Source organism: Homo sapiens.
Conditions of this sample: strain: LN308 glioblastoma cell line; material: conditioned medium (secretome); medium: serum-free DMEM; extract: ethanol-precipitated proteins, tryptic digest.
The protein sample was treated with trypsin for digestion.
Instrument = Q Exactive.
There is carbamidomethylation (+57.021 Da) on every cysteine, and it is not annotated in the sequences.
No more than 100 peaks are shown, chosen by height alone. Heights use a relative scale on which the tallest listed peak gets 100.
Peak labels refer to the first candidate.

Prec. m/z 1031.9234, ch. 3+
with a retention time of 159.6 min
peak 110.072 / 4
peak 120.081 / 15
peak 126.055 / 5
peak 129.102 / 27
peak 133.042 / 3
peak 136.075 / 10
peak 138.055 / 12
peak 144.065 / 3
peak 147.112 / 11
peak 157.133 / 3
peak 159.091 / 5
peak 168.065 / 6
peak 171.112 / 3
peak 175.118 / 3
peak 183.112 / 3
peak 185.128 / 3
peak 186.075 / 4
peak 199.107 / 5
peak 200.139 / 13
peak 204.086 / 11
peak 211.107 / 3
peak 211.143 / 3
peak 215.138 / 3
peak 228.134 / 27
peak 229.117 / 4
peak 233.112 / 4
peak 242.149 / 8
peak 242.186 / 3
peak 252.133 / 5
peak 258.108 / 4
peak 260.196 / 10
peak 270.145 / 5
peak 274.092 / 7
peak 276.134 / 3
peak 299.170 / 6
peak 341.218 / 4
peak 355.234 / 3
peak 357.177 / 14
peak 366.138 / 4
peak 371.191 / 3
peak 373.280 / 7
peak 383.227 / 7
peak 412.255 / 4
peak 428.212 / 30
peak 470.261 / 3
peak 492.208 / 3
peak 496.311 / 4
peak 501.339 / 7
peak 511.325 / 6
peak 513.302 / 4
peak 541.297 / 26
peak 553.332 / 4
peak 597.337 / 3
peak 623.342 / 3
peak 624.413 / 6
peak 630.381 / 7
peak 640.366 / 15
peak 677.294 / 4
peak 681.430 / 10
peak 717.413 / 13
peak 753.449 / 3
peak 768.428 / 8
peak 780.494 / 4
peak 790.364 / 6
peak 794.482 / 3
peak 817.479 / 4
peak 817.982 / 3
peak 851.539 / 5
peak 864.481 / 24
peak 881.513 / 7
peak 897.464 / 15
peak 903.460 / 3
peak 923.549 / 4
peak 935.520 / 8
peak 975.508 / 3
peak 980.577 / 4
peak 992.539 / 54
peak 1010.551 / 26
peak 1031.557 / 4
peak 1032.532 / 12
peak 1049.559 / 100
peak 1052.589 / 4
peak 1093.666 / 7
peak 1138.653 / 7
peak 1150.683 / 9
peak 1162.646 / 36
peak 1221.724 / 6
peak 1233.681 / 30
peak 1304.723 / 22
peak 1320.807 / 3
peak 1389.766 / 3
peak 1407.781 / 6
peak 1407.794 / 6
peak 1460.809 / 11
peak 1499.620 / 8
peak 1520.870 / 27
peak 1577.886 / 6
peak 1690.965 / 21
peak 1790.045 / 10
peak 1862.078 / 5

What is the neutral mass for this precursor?
3092.748 Da, found by subtracting 1.00728 from the m/z and multiplying the difference by 3.

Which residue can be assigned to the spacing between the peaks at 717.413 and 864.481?
Taking the difference yields 147.068, in agreement with phenylalanine (F), residue mass 147.068.

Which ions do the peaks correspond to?
120.081: imm(F), 129.102: y1-H2O, 147.112: y1, 157.133: internal AI-CO, 171.112: internal IG, 185.128: internal AI, 199.107: internal PT, 200.139: a2, 211.107: b2-NH3, 228.134: b2, 242.149: internal QI, 242.186: y2-H2O, 252.133: internal PTA-H2O, 258.108: internal QE, 260.196: y2, 270.145: internal PTA, 276.134: internal GAF, 299.170: internal GVAA, 341.218: internal IVQ, 355.234: internal QIL, 357.177: b3, 371.191: internal QEI, 373.280: y3, 383.227: internal PTAL, 412.255: internal AIVQ, 428.212: b4, 470.261: internal IVQE, 492.208: internal FSEQ, 496.311: internal PTALI, 501.339: y4, 513.302: a5, 541.297: b5, 553.332: internal PTALIG, 623.342: b6-NH3, 630.381: y5, 640.366: b6, 717.413: y6, 768.428: b7, 817.479: b15 2+, 817.982: b15 2+ isotope, 864.481: y7, 897.464: b8, 935.520: y8, 975.508: y9-NH3, 992.539: y9, 1010.551: b9, 1049.559: y10, 1138.653: b10, 1162.646: y11, 1233.681: y12, 1304.723: y13, 1389.766: b13-H2O, 1407.781: b13, 1460.809: y15, 1520.870: b14, 1690.965: b16, 1790.045: b17

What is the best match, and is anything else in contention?
NLEAIVQEIKPTALIGVAAIGGAFSEQILK, probability 99%

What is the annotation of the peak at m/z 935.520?
The peak at m/z 935.520 is y8: the last 8 residues (AFSEQILK), charge 1+.

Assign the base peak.
The ion at m/z 1049.559 is y10, corresponding to the last 10 residues (GGAFSEQILK), charge 1+.

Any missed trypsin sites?
No missed cleavages.